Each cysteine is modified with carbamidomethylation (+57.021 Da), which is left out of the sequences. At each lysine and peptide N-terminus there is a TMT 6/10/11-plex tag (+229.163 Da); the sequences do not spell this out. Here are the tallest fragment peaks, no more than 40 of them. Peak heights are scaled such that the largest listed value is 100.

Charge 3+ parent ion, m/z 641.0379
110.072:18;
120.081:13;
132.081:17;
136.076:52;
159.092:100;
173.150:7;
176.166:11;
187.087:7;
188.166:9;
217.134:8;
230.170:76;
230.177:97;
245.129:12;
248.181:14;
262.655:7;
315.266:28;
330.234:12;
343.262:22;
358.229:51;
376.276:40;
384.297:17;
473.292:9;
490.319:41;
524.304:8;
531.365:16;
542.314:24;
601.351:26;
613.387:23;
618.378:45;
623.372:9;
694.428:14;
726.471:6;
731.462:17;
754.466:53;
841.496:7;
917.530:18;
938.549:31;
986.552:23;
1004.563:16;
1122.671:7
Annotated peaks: y1 376.276 | y2 490.319 | y3 618.378 | y4 731.462 | b1 358.229 | b3 542.314 | b5 754.466 | b6 917.530 | b7 1004.563 | y2-NH3 473.292 | y3-NH3 601.351 | b3-H2O 524.304 | b4-H2O 623.372 | b7-H2O 986.552 | a1 330.234 | a5 726.471 | imm(Y) 136.076 | imm(W) 159.092 | whole tag 230.170
Interpretation: QPSVIYSWIQNK (99%)
Modifications: only the fixed ones | Mass error: +2.3 ppm | Taxon: Homo sapiens | Order taken from the database: P2-S3, V4-I5

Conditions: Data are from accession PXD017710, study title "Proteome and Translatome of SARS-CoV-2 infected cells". Organism: Homo sapiens. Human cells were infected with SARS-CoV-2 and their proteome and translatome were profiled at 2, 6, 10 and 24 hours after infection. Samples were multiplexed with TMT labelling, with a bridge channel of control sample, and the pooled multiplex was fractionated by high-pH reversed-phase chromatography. Sample details: run type: fraction series; material: cells; fraction: 8. Digestion of the proteins employed trypsin. MS instrument: Q Exactive HF | fragmentation: HCD.